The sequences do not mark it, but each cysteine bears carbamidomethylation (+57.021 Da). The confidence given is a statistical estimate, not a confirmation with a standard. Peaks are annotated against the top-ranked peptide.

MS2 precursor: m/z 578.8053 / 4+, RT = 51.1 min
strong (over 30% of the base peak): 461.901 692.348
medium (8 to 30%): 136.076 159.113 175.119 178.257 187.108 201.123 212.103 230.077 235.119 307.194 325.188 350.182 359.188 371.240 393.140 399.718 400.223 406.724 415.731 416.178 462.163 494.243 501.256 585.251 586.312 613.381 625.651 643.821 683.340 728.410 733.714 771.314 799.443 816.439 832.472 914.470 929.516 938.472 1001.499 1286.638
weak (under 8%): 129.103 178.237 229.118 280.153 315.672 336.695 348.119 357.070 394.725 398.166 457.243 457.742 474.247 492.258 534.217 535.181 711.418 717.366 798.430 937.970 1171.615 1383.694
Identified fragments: 175.12 y1 +R, 371.24 y3 +PV, 613.38 y5 +NK, 307.19 y5++, 728.41 y6 +D, 799.44 y7 +A, 400.22 y7++, 914.47 y8 +D, 457.74 y8++, 1001.50 y9 +S, 501.26 y9++, 1171.62 y11 +GL, 586.31 y11++, 1286.64 y12 +D, 643.82 y12++, 1383.69 y13 +P, 692.35 y13++, 461.90 y13+++, 937.97 y18++, 625.65 y18+++, 733.71 y21+++ +PNI, 325.19 b3 +LPN, 336.70 b6++ +IPH, 415.73 b8++ +AS, 929.52 b9 +V, 683.34 y13-H2O++, 406.72 b8-H2O++, 159.11 int. SV-CO, 187.11 int. SV, 201.12 int. LS, 212.10 int. PN, 230.08 int. DN, 235.12 int. PH, 492.26 int. PHASV, 585.25 int. PDGLSD, 938.47 y18++ 13C
Best hit: LPNIPHASVPDGLSDADNKPVR
P(correct): 0.99
Runners-up: none
PTMs: none | Molecular formula: C100H162N30O33 | Error: +0.0 ppm | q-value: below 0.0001 | Stretches of unproven order: P2-N3, P5-H6, A7-S8, G12-L13, N18-K19, P20-V21

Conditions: Sample: Moorella thermoacetica ATCC 39073. Sample conditions: strain: ATCC 39073. Proteins were cut into peptides with trypsin. Mass spectrometer: Orbitrap Fusion Lumos. Fragmentation method: HCD.